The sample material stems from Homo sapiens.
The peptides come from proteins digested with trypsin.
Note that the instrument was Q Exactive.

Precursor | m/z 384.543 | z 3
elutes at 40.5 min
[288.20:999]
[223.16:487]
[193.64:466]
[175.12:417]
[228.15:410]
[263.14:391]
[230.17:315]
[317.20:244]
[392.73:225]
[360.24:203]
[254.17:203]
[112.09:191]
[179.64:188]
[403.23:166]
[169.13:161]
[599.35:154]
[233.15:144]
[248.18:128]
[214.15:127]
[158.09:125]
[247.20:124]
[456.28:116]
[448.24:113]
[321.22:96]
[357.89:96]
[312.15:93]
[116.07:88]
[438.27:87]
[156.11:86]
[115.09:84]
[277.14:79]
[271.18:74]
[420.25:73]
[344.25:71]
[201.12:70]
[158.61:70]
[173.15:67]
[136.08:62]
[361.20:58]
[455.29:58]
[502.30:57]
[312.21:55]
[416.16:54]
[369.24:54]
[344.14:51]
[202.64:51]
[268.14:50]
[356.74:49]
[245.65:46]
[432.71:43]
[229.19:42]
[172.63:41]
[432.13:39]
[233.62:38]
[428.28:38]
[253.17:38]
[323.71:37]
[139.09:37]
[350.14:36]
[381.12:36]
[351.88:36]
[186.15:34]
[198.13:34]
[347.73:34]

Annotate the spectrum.
175.12 y1 +R | 288.20 y2 +L | 403.23 y3 +D | 502.30 y4 +V | 599.35 y5 +P | 193.64 b1^2 +[+229.1629]-R | 277.14 b2^2 +S[+79.9663] | 432.71 b5^2 +PVD | 158.09 y1-NH3 | 271.18 y2-NH3 | 455.29 b2-H3PO4 | 228.15 b2-H3PO4^2 | 351.88 precursor-H3PO4^3 | 312.15 int(PVD) | 112.09 R-NH3 immonium | 230.17 tag ion

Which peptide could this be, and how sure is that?
1) [+229.1629]-RS[+79.9663]PVDLR	99%

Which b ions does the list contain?
b1, b2 and b5.